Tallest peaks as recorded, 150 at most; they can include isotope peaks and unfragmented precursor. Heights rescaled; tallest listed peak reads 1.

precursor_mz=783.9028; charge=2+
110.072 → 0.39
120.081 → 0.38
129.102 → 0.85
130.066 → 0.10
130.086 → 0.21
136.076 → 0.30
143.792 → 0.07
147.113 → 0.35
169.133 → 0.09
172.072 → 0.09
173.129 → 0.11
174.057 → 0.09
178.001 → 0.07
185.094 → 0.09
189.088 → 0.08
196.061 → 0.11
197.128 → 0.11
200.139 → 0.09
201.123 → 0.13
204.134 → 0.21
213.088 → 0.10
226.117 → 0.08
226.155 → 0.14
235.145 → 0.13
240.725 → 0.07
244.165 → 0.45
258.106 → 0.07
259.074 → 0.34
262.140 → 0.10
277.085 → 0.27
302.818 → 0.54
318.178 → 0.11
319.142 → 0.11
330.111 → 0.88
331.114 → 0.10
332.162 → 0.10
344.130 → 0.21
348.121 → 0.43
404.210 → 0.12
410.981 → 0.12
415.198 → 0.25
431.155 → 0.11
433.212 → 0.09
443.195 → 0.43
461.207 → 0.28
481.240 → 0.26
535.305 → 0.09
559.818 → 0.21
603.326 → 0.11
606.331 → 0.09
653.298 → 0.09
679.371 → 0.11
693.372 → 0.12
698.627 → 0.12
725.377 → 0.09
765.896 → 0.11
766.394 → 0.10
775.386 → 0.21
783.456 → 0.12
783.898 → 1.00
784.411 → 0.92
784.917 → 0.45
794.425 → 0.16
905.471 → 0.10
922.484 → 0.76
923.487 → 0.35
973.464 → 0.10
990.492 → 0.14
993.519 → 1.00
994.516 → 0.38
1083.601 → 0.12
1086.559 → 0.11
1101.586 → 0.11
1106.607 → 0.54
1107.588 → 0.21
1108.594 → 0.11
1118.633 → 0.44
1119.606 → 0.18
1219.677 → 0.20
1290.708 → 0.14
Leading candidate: EM(+15.99)ALLAGATSATSSIK
Est. probability: 99%
Modified residues: oxidation on M2 | Chemical formula: C65H115N17O25S | Calculated mass: 1565.7971 Da | Mass error: -3.8 ppm | Bond coverage: 9 of 15 | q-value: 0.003 | Protein match: E3 ubiquitin-protein ligase BRE1B (Rnf40, Q3U319) | Taxon: Mus musculus | Observed mass: 1565.791 Da
Peak labels: 129.102 -> y1-H2O | 130.086 -> y1-NH3 | 147.113 -> y1 | 173.129 -> internal SI-CO | 189.088 -> internal TS | 201.123 -> internal SI | 213.088 -> b2-CH4SO | 259.074 -> b2-H2O | 277.085 -> b2 | 330.111 -> b3-H2O | 331.114 -> b3-H2O iso1 | 332.162 -> internal M(+15.99)AL | 348.121 -> b3 | 433.212 -> a4 | 443.195 -> b4-H2O | 461.207 -> b4 | 535.305 -> y5 | 693.372 -> y7 | 775.386 -> precursor-NH3^2 | 794.425 -> y8 | 922.484 -> y10 | 923.487 -> y10 iso1 | 993.519 -> y11 | 994.516 -> y11 iso1 | 1106.607 -> y12 | 1219.677 -> y13 | 1290.708 -> y14

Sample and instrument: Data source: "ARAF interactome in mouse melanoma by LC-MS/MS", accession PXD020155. Origin (species): Mus musculus. Recorded for this sample: strain: NRAS-mutated mouse melanoma cells; material: cultured melanoma cells; medium: HAM F-12 with 10% fetal bovine serum; extract: anti-ARAF immunoprecipitation, on-bead tryptic digest. Digestion was done with trypsin. Fragmentation was carried out by HCD, with Q Exactive HF-X as the instrument.